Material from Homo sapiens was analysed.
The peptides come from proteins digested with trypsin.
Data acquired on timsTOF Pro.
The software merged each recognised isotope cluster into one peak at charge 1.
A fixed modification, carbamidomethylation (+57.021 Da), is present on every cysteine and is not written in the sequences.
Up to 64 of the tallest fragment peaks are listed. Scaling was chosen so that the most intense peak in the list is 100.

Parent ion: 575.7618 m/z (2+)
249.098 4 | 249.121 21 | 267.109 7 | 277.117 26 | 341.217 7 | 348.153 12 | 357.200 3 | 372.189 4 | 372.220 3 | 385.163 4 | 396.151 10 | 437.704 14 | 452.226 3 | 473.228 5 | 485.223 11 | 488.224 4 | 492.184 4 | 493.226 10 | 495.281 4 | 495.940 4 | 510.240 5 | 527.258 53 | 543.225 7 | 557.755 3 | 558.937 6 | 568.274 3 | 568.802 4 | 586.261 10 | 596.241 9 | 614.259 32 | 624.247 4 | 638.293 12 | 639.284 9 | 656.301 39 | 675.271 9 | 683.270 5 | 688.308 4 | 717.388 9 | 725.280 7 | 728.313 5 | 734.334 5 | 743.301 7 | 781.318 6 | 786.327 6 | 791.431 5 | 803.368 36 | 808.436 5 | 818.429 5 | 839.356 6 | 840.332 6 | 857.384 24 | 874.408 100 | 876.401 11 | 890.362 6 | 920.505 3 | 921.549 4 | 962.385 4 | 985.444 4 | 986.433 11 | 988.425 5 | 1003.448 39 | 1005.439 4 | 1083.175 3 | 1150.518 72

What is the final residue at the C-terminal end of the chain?
Lysine, K.

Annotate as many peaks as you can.
- y4+, 527.258
- y5+, 656.301
- y6+, 803.368
- y7+, 874.408
- y7++, 437.704
- y8+, 1003.448
- b2+, 277.117
- b3+, 348.153
- b7+, 890.362
- y3-H2O+, 372.189
- y4-NH3+, 510.240
- y5-H2O+, 638.293
- y5-NH3+, 639.284
- y6-NH3+, 786.327
- y7-NH3+, 857.384
- y8-H2O+, 985.444
- y8-NH3+, 986.433
- y8-H2O++, 493.226
- b6-H2O+, 743.301
- a2+, 249.121
- prec+, 1150.518
- internal-EH-H2O, 249.098
- internal-EH, 267.109
- internal-EHE, 396.151

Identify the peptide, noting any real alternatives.
FEAFEHENK (99%)

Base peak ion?
The peak at m/z 874.408 is the ion y7+, which here means the last 7 residues (AFEHENK), charge 1+.

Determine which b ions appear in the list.
b2, b3 and b7.